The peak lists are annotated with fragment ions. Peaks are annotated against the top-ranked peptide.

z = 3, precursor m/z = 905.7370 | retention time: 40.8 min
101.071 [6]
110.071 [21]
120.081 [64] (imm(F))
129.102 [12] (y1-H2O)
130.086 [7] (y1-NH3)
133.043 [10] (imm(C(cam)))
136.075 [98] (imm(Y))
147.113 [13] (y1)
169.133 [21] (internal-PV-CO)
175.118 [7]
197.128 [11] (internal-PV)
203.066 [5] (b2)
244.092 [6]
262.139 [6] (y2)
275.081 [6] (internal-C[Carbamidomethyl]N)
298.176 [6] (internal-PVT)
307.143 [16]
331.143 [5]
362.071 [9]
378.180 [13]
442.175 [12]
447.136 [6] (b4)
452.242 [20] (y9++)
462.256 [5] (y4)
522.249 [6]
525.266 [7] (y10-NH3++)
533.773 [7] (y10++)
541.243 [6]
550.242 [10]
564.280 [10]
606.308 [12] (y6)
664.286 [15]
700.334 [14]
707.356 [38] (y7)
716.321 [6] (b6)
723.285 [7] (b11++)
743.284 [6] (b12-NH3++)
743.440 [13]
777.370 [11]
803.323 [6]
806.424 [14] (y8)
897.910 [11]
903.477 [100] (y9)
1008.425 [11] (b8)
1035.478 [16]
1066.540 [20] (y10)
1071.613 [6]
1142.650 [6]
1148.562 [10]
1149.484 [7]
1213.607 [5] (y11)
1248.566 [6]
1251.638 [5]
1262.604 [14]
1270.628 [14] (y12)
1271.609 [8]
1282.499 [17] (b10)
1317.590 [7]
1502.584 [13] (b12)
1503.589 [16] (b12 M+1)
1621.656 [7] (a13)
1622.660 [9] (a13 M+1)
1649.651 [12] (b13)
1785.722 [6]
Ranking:
1. SDDEIRYEC[Carbamidomethyl]NYGFYPVTGSTVS[Formyl]K (85%)
Modifications: carbamidomethylation on C9 and formylation on S22
Theoretical neutral mass: 2714.1806 Da
Error: +3.1 ppm
Bond coverage: 15 of 22
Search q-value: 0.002
Neutral mass: 2714.189 Da

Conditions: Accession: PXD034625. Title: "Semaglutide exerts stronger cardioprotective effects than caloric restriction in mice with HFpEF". Sample from Mus musculus. Proteins were proteolysed with trypsin. Method used for fragmentation: HCD.